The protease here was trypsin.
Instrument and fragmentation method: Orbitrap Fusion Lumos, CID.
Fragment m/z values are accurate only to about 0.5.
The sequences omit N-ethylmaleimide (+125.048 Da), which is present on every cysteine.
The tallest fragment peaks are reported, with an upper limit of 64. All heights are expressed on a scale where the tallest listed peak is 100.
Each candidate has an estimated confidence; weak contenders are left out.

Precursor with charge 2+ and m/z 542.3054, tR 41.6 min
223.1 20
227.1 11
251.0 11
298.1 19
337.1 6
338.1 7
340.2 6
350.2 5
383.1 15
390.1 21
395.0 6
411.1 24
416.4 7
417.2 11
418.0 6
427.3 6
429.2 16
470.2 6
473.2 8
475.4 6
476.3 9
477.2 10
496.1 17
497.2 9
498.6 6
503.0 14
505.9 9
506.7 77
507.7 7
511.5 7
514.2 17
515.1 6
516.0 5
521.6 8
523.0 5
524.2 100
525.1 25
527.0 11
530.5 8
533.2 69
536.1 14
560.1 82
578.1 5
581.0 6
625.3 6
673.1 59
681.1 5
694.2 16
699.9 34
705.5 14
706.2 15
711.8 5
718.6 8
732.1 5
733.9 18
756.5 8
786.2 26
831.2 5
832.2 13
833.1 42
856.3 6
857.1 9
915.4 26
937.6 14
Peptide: APEILGLNEK
P(correct): 99%
Chemical formula: C48H82N12O16
Precursor error: -0.9 ppm
Bonds covered: 5 of 9
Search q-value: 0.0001
Assigned peaks: 390.1 = y3 | 560.1 = y5 | 673.1 = y6 | 337.1 = y6^2 | 915.4 = y8 | 506.7 = y9^2 | 411.1 = b4 | 524.2 = b5 | 694.2 = b7 | 383.1 = a4 | 496.1 = a5 | 533.2 = prec-H2O^2 | 525.1 = b5 13C